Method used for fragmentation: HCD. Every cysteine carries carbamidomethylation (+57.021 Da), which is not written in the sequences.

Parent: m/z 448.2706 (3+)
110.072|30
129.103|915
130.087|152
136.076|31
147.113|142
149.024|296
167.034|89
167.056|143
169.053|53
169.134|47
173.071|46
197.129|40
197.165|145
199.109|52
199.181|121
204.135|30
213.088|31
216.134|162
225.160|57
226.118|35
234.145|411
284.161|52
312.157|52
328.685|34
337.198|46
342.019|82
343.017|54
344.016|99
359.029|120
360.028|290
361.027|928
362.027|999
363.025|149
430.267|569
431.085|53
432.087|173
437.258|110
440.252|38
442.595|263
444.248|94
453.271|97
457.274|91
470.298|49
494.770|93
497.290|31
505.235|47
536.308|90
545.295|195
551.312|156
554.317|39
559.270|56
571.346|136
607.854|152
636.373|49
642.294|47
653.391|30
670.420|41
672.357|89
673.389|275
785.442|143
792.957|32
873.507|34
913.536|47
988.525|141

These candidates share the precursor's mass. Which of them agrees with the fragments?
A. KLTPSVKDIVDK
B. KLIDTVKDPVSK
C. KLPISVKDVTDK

The answer is KLIDTVKDPVSK, option B.

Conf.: 0.99
Fragment ions:
m/z 129.103: y1-H2O
m/z 130.087: y1-NH3
m/z 147.113: y1
m/z 169.134: b3-H2O++
m/z 216.134: y2-H2O
m/z 225.160: b2-NH3
m/z 234.145: y2
m/z 284.161: PVS internal
m/z 312.157: DPV internal
m/z 328.685: y6-NH3++
m/z 337.198: y6++
m/z 430.267: y4
m/z 437.258: y8++
m/z 440.252: VKDP internal
m/z 442.595: prec-NH3+++
m/z 444.248: DTVK internal
m/z 453.271: b4-NH3
m/z 457.274: b8++
m/z 470.298: b4
m/z 494.770: y9++
m/z 497.290: b9-NH3++
m/z 545.295: y5
m/z 551.312: y10++
m/z 554.317: b5-NH3
m/z 571.346: b5
m/z 607.854: y11++
m/z 653.391: b6-NH3
m/z 670.420: b6
m/z 673.389: y6
m/z 873.507: y8
m/z 913.536: b8
m/z 988.525: y9